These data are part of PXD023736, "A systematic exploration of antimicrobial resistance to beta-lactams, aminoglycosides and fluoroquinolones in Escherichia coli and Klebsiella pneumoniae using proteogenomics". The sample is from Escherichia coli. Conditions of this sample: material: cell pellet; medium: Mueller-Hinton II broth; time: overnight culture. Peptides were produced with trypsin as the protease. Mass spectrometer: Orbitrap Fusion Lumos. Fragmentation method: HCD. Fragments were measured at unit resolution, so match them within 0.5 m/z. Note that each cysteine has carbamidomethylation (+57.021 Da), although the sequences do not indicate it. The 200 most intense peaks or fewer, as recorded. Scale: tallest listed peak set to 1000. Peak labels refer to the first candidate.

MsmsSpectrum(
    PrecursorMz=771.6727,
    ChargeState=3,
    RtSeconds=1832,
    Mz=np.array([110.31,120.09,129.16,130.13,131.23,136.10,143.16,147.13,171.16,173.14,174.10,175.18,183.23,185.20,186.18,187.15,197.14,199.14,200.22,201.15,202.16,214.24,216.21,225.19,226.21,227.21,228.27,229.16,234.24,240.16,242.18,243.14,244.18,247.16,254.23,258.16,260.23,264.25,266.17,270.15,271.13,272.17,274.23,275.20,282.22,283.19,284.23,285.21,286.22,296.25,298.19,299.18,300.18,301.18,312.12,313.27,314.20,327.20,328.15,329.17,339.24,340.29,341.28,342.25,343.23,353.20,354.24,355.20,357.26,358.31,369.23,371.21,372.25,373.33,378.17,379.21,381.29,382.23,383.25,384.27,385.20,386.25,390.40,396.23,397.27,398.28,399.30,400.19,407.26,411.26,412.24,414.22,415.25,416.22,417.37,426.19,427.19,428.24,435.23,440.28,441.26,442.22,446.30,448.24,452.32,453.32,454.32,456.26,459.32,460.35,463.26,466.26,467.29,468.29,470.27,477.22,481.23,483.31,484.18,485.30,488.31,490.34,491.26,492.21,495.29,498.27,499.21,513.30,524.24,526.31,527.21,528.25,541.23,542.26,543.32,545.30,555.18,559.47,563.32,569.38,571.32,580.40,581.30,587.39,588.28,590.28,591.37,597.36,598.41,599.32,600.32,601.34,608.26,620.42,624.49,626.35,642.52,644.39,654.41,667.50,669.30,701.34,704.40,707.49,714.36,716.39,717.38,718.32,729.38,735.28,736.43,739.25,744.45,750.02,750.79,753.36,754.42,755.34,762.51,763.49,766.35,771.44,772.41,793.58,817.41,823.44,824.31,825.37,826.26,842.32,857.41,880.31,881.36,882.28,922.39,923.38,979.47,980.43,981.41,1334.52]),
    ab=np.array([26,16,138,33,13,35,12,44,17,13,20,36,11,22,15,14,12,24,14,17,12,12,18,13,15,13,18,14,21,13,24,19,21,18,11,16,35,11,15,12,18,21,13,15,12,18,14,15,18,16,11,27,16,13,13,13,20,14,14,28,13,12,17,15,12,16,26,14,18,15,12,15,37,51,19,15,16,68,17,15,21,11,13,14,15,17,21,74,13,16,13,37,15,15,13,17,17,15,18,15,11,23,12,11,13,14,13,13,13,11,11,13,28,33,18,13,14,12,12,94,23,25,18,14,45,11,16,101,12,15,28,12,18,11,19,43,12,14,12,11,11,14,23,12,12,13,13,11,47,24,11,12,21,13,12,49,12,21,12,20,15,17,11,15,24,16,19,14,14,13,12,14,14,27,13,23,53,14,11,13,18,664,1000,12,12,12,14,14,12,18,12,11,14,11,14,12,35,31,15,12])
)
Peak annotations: 147.13 = y1+; 234.24 = y2+; 452.32 = y3+; 714.36 = y5+; 842.32 = y6+; 979.47 = y7+; 667.50 = y10++; 407.26 = b3+; 669.30 = b5+; 881.36 = b7+; 1334.52 = b11+; 129.16 = y1-H2O+; 120.09 = F immonium; 136.10 = Y immonium
Call: KYDM[Oxidation]DLVVCGHHQDFW[Dioxidation]SK
Certainty: highly likely, 90%
Modified residues: oxidation on M4 and dioxidation on W16; Theoretical neutral mass: 2311.9990 Da; Source protein: Universal stress protein A (uspA, P0AED2); Residues: 101-118; Measured neutral mass: 2311.996 Da; Residues the ladder does not order: K1-D3, M4-D5, L6-V7, C9-H11, D14-F15